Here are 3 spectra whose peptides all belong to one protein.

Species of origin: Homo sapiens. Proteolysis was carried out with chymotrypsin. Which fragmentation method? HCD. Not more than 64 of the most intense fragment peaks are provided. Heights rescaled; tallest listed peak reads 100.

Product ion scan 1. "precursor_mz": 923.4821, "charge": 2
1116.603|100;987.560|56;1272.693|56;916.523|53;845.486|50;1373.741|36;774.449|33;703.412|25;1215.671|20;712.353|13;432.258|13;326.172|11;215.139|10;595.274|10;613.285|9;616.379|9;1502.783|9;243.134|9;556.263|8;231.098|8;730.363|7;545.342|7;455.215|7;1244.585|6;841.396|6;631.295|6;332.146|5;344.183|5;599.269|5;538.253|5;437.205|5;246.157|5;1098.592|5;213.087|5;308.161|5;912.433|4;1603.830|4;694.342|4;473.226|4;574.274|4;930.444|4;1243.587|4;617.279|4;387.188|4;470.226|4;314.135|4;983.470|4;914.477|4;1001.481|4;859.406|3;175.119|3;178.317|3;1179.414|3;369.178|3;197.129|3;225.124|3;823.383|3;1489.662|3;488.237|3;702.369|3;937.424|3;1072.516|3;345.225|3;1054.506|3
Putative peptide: ELTETGVEAAAASAISVAR
Confidence: 0.99
Matched peaks:
- y_1, 175.119
- internal-TE-18, 213.087
- a_2, 215.139
- b_2-18, 225.124
- internal-TE, 231.098
- b_2, 243.134
- y_2, 246.157
- internal-TET-18, 314.135
- b_3-18, 326.172
- internal-TET, 332.146
- b_3, 344.183
- y_3, 345.225
- internal-ETGV, 387.188
- y_4, 432.258
- b_4-18, 455.215
- b_4, 473.226
- y_5, 545.342
- b_5-18, 556.263
- b_5, 574.274
- b_6-18, 613.285
- y_6, 616.379
- b_6, 631.295
- a_7, 702.369
- y_7, 703.412
- b_7-18, 712.353
- b_7, 730.363
- y_8, 774.449
- b_8-18, 841.396
- y_9, 845.486
- b_8, 859.406
- b_9-18, 912.433
- p-18(2+), 914.477
- y_10, 916.523
- b_9, 930.444
- b_10-18, 983.470
- y_11, 987.560
- b_10, 1001.481
- b_11-18, 1054.506
- b_11, 1072.516
- y_12-18, 1098.592
- y_12, 1116.603
- y_13, 1215.671
- y_14, 1272.693
- y_15, 1373.741
- y_16, 1502.783
- y_17, 1603.830

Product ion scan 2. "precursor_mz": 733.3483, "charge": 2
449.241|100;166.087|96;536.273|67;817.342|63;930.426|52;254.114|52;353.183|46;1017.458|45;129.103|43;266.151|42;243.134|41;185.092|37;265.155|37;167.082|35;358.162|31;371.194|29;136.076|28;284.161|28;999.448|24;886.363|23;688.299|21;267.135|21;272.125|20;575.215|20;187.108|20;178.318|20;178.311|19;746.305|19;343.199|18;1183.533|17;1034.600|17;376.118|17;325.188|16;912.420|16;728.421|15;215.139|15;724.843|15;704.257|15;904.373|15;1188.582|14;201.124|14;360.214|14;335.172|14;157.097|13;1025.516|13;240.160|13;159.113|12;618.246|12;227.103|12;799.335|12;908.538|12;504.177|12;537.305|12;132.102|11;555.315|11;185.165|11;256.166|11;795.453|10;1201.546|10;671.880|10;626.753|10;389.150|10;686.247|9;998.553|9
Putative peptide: LEDMEQALSPSVF
Confidence: 0.99
Matched peaks:
- internal-SP-28, 157.097
- internal-SV-28, 159.113
- y_1, 166.087
- internal-SP-18, 167.082
- internal-SP, 185.092
- internal-SV, 187.108
- internal-LS, 201.124
- a_2, 215.139
- b_2, 243.134
- internal-SPS-18, 254.114
- y_2, 265.155
- internal-PSV-18, 266.151
- internal-SPS, 272.125
- internal-PSV, 284.161
- b_3, 358.162
- internal-SPSV, 371.194
- internal-EDM, 376.118
- internal-MEQ, 389.150
- y_4, 449.241
- internal-DMEQ, 504.177
- y_5, 536.273
- b_5, 618.246
- p-17(2+), 724.843
- b_6, 746.305
- b_7-18, 799.335
- b_7, 817.342
- b_8-18, 912.420
- b_8, 930.426
- b_9-18, 999.448
- b_9, 1017.458
- b_11-18, 1183.533
- b_11, 1201.546

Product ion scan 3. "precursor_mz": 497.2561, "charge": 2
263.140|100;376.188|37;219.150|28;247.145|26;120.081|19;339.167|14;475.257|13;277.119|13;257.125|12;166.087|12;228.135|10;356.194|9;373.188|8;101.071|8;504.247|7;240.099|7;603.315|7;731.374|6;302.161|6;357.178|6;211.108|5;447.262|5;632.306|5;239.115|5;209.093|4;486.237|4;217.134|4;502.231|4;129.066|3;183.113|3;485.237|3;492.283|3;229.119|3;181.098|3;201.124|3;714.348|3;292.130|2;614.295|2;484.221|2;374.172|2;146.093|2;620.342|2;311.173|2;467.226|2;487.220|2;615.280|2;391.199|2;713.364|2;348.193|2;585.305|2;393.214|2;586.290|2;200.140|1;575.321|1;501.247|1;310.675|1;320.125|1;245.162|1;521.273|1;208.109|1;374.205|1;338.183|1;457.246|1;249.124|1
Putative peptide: VFEVQQPF
Confidence: 0.99
Matched peaks:
- immonium Q, 101.071
- immonium F, 120.081
- y_1, 166.087
- internal-VQ-28, 200.140
- internal-EV-28, 201.124
- internal-EV-18, 211.108
- a_2, 219.150
- internal-VQ, 228.135
- internal-EV, 229.119
- b_2, 247.145
- internal-FE-28, 249.124
- internal-QQ, 257.125
- y_2, 263.140
- internal-FE, 277.119
- internal-EVQ-18, 339.167
- a_3, 348.193
- internal-VQQ, 356.194
- internal-EVQ, 357.178
- y_3-18, 373.188
- y_3-17, 374.172
- b_3, 376.188
- y_3, 391.199
- a_4, 447.262
- b_4-18, 457.246
- b_4, 475.257
- internal-EVQQ, 485.237
- y_4-18, 501.247
- y_4-17, 502.231
- internal-FEVQ, 504.247
- a_5, 575.321
- b_5-18, 585.305
- b_5-17, 586.290
- b_5, 603.315
- b_6-18, 713.364
- b_6-17, 714.348
- b_6, 731.374

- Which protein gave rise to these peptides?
  Plasma protease C1 inhibitor (SERPING1, P05155).

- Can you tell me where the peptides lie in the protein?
  LEDMEQALSPSVF (367-379), ELTETGVEAAAASAISVAR (448-466), VFEVQQPF (470-477).

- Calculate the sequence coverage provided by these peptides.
  The coverage comes to 40 of 500 residues, or 8%.